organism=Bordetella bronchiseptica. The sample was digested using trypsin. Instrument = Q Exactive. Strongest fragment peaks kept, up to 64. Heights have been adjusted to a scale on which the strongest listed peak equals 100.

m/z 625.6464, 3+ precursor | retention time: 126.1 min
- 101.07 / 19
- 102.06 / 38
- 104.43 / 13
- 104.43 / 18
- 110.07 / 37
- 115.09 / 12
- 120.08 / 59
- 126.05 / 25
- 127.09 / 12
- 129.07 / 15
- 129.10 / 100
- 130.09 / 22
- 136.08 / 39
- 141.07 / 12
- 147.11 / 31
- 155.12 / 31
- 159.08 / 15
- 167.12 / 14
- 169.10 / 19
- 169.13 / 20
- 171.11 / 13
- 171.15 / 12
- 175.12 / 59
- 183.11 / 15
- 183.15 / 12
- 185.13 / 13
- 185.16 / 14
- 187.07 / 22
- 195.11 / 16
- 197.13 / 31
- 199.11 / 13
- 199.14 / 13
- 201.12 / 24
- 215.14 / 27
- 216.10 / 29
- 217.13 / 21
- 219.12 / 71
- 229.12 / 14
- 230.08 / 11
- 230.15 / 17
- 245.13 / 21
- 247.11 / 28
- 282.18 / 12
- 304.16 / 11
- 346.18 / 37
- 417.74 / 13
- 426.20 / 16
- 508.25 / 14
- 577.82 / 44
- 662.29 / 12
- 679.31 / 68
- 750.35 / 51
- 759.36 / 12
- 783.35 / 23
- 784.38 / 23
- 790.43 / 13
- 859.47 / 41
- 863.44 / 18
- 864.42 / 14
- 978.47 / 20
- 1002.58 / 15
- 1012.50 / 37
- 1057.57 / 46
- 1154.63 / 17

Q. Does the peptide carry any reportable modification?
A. None.

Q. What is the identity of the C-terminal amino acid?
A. It is arginine (R).

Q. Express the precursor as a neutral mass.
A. First m/z − 1.00728, then × 3: 1873.917 Da.

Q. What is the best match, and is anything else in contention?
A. TKPVNDEIDLAGNGFER [99%]

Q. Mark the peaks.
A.
  102.06 immonium E
  120.08 immonium F
  175.12 y1
  230.15 b2
  304.16 y2
  426.20 int PVND
  508.25 y4
  662.29 y6-NH3
  679.31 y6
  750.35 y7
  784.38 b7
  863.44 y8
  978.47 y9
  1012.50 b9

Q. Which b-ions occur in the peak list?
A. b2, b7 and b9.

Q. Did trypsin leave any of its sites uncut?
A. No missed cleavages.

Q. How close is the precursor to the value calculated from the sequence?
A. Computed m/z 625.6463, giving +0.2 ppm error.

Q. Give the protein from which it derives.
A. C-methyltransferase (BB0127, A0A0H3LNL7), residues 254 to 270.